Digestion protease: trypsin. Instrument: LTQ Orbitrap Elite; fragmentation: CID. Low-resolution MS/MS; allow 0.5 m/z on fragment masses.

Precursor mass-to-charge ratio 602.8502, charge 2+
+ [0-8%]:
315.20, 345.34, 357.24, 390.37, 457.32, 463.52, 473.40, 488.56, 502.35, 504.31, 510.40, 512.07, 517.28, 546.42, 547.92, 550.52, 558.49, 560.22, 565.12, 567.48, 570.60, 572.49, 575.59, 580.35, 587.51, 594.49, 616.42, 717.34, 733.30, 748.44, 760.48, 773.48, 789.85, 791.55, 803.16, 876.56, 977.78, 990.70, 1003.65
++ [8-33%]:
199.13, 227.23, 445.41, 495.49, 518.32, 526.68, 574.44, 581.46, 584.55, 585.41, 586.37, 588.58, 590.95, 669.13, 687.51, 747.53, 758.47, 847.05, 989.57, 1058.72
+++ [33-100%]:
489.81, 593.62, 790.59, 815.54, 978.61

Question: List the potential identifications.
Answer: ILYGALEQVAK (99%)

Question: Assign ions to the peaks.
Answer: 445.41: y4, 574.44: y5 +E, 687.51: y6 +L, 758.47: y7 +A, 815.54: y8 +G, 978.61: y9 +Y, 489.81: y9++, 546.42: y10++ +L, 227.23: b2 +IL, 390.37: b3 +Y, 518.32: b5 +GA, 760.48: b7 +LE, 1058.72: b10 +QVA, 199.13: a2, 593.62: precursor-H2O++, 575.59: y5 iso1

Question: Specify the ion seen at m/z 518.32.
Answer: The annotation at m/z 518.32 is b5, which stands for the first 5 residues (ILYGA), charge 1+.

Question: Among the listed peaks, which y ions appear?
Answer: y4, y5, y6, y7, y8, y9 and y10.